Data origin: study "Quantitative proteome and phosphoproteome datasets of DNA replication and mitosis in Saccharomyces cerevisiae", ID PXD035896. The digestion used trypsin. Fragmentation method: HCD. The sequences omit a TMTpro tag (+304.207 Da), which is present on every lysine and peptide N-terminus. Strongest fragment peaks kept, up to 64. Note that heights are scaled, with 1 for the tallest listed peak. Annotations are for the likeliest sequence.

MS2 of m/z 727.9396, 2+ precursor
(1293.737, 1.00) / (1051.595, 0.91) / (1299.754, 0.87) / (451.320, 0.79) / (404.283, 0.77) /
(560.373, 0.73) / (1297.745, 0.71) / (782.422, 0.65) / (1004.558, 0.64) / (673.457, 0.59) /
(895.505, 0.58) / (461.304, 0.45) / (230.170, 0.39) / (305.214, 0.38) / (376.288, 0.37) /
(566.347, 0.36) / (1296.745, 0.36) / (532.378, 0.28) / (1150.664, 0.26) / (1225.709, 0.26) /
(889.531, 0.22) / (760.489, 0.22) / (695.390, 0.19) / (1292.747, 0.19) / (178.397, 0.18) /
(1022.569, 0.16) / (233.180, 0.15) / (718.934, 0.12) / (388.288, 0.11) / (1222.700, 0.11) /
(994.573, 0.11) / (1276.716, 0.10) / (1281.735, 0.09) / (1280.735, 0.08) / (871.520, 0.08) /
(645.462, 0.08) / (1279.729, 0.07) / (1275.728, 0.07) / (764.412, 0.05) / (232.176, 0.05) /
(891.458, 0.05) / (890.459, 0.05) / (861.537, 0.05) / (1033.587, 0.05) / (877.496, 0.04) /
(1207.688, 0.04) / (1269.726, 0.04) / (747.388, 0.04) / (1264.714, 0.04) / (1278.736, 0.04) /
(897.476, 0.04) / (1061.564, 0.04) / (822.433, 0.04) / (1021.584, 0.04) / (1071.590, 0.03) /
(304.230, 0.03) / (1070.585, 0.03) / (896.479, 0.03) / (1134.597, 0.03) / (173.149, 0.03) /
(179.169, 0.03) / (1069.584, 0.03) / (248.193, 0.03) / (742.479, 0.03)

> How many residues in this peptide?
Number of residues: 8.

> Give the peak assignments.
y(1) 451.320 | y(2) 566.347 | y(3) 695.390 | y(4) 782.422 | y(5) 895.505 | y(6) 994.573 | y(7) 1051.595 | b(1) 404.283 | b(2) 461.304 | b(3) 560.373 | b(4) 673.457 | b(5) 760.489 | b(6) 889.531 | b(7) 1004.558 | y(4)-H2O 764.412 | y(5)-H2O 877.496 | y(7)-H2O 1033.587 | b(5)-H2O 742.479 | b(6)-H2O 871.520 | a(1) 376.288 | a(3) 532.378 | a(4) 645.462 | a(6) 861.537 | precursor-H2O++ 718.934 | intact tag 305.214

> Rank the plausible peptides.
VGVLSEDK
Chance of being right: 99%
Competing matches: nothing close